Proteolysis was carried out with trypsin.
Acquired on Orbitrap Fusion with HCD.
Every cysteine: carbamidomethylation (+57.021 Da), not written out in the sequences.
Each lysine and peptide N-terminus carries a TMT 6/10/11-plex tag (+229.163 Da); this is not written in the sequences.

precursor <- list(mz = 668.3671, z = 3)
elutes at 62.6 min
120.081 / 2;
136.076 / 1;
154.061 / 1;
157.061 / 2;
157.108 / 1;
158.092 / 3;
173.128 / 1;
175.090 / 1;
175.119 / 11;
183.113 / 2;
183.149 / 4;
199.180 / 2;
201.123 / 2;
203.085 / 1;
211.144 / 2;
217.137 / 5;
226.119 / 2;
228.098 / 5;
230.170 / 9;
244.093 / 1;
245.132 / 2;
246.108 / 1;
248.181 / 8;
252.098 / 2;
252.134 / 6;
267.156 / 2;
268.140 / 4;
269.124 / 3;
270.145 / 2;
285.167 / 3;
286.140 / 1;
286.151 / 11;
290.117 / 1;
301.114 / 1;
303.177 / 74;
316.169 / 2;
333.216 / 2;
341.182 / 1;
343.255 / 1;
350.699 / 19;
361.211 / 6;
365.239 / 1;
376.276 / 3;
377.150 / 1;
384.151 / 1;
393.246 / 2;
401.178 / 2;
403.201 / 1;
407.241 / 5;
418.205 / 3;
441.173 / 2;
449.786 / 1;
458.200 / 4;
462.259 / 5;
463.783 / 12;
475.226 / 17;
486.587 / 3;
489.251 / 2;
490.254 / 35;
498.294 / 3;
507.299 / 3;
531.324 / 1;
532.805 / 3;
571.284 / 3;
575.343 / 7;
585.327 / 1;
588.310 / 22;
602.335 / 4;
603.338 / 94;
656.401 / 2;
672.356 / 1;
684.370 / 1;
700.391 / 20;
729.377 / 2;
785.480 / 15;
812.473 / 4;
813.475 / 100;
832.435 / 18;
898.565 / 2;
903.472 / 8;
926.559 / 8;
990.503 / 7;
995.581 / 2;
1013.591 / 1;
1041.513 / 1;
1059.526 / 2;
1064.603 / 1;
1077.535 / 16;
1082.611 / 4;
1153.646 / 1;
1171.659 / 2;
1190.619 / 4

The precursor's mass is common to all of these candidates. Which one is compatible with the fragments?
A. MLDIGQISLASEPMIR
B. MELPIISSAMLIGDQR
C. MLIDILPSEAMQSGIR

B fits best. Matched fragment ions of the b and y series: 2 for A, 18 for B and 2 for C.

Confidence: 99%
What each peak is:
* 175.119 = y1
* 303.177 = y2
* 418.205 = y3
* 475.226 = y4
* 588.310 = y5
* 832.435 = y7
* 903.472 = y8
* 990.503 = y9
* 1077.535 = y10
* 1190.619 = y11
* 361.211 = b1
* 490.254 = b2
* 603.338 = b3
* 700.391 = b4
* 813.475 = b5
* 926.559 = b6
* 1013.591 = b7
* 1171.659 = b9
* 157.108 = y1-H2O
* 158.092 = y1-NH3
* 285.167 = y2-H2O
* 286.151 = y2-NH3
* 401.178 = y3-NH3
* 458.200 = y4-NH3
* 571.284 = y5-NH3
* 684.370 = y6-NH3
* 1059.526 = y10-H2O
* 585.327 = b3-H2O
* 995.581 = b7-H2O
* 1082.611 = b8-H2O
* 1153.646 = b9-H2O
* 333.216 = a1
* 462.259 = a2
* 575.343 = a3
* 785.480 = a5
* 898.565 = a6
* 173.128 = int(IS-CO)
* 175.090 = int(AM-CO)
* 183.113 = int(IS-H2O)
* 183.149 = int(LP-CO)
* 201.123 = int(IS)
* 203.085 = int(AM)
* 211.144 = int(LP)
* 217.137 = int(ML-CO)
* 228.098 = int(SSA-H2O)
* 244.093 = int(DQ)
* 245.132 = int(ML)
* 246.108 = int(SSA)
* 286.140 = int(IGD)
* 290.117 = int(SAM)
* 301.114 = int(GDQ)
* 316.169 = int(AML)
* 377.150 = int(SSAM)
* 403.201 = int(SAML)
* 498.294 = int(PIISS)
* 230.170 = intact tag